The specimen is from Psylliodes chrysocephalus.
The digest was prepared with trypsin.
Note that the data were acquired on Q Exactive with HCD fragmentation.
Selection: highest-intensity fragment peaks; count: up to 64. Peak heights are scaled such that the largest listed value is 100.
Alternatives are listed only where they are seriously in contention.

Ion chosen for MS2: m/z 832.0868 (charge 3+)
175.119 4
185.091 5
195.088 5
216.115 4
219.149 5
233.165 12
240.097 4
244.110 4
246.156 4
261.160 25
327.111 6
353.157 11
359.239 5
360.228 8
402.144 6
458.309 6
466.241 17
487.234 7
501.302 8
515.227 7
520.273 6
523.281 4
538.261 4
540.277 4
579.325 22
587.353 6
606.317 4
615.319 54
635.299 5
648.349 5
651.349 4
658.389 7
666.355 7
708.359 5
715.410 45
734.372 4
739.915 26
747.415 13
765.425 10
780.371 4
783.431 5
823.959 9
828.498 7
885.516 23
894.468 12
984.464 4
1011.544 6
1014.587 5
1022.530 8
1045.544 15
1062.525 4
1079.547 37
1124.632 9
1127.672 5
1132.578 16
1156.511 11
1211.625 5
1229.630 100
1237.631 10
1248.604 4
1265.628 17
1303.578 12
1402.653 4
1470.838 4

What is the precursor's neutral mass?
Evaluating 3 × (m/z − 1.00728) gives 2493.239 Da.

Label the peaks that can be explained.
y1 at 175.119, internal-PS at 185.091, internal-GW-CO at 216.115, internal-GW at 244.110, y2 at 246.156, b3 at 353.157, y3 at 359.239, internal-PSC[+57.0215]G at 402.144, y4 at 458.309, b4 at 466.241, internal-PSC[+57.0215]GI at 515.227, y10++ at 523.281, b10++ at 540.277, b5 at 579.325, y5 at 587.353, y12-H2O++ at 606.317, y12++ at 615.319, b6-H2O at 648.349, y6 at 658.389, b6 at 666.355, y13++ at 708.359, y7 at 715.410, b7-H2O at 747.415, b7 at 765.425, y8 at 828.498, y9 at 885.516, b8 at 894.468, b9 at 1022.530, y10 at 1045.544, b10-NH3 at 1062.525, b10 at 1079.547, y11 at 1132.578, y12-H2O at 1211.625, y12 at 1229.630, a11 at 1237.631, b11-NH3 at 1248.604, b11 at 1265.628

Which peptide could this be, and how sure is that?
TNHLISVEQGWPSC[+57.0215]GIGAEVLAR 99%

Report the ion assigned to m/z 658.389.
The signal at m/z 658.389 is annotated y6: the last 6 residues (AEVLAR), charge 1+.

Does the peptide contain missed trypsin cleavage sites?
No.